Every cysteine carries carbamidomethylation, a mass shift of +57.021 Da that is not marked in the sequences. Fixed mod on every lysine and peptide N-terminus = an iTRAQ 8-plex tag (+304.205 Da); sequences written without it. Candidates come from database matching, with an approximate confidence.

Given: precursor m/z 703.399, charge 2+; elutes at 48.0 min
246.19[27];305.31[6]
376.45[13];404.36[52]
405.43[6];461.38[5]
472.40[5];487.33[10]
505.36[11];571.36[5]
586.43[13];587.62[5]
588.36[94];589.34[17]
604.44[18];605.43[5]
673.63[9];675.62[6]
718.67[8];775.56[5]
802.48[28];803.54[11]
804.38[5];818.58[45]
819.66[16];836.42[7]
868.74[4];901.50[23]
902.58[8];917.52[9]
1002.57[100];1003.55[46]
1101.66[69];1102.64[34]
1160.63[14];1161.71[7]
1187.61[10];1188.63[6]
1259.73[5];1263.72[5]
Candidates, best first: {"VTVVDVNEAR": 0.99}
Modified residues: only the fixed ones; Chemical formula: C53[13C]7H104N17[15N]O20
Interpreted peaks: 246.19 [y2+] | 376.45 [a1+] | 404.36 [b1+] | 405.43 [b1+ isotope] | 472.40 [y4-NH3+] | 487.33 [b2-H2O+] | 505.36 [b2+] | 571.36 [y5-NH3+] | 586.43 [b3-H2O+] | 587.62 [b3-H2O+ isotope] | 588.36 [y5+] | 589.34 [y5+ isotope] | 604.44 [b3+] | 605.43 [b3+ isotope] | 675.62 [a4+] | 802.48 [y7+] | 803.54 [y7+ isotope] | 818.58 [b5+] | 819.66 [b5+ isotope] | 901.50 [y8+] | 902.58 [y8+ isotope] | 917.52 [b6+] | 1002.57 [y9+] | 1003.55 [y9+ isotope] | 1160.63 [b8+] | 1161.71 [b8+ isotope]

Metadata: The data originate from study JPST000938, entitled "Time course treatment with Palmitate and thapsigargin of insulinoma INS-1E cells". Origin (species): Rattus rattus. Sample details: material: INS-1E insulinoma cells; strain: INS-1E. The digest was prepared with trypsin. Run on LTQ Orbitrap Velos, fragmented with CID. Fragment m/z values are accurate only to about 0.5.